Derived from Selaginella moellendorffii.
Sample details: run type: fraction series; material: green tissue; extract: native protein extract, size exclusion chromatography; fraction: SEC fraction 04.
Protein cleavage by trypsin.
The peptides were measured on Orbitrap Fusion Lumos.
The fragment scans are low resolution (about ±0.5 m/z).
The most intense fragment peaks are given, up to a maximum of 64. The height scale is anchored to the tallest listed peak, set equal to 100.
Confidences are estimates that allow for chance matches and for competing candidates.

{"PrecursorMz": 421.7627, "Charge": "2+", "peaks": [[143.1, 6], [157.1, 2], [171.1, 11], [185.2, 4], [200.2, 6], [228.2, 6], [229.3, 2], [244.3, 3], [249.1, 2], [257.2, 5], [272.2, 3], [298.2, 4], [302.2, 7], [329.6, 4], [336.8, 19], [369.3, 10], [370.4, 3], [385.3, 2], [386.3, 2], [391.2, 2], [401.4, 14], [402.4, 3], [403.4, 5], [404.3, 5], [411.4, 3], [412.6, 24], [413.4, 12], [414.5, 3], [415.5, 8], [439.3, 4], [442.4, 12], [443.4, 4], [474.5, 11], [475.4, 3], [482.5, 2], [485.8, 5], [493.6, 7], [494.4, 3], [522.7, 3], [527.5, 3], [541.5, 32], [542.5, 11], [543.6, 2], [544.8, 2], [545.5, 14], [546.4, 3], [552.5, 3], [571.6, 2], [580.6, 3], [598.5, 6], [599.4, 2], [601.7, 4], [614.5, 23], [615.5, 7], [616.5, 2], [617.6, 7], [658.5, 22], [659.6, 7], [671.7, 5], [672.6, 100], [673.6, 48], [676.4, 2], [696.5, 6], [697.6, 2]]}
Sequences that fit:
* GLMVPVVK, 90%
Modifications: none; Chemical formula: C39H71N9O9S; Calculated mass: 841.5095 Da; Precursor error: +1.5 ppm; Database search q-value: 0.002; Species: Selaginella moellendorffii; Precursor neutral mass: 841.511 Da; Order not shown by the fragments: G1-L2, P5-V7
Assigned peaks:
442.4 y4+
541.5 y5+
672.6 y6+
336.8 y6++
171.1 b2+
302.2 b3+
401.4 b4+
696.5 b7+
402.4 b4+ iso1
443.4 y4+ iso1
542.5 y5+ iso1
673.6 y6+ iso1
697.6 b7+ iso1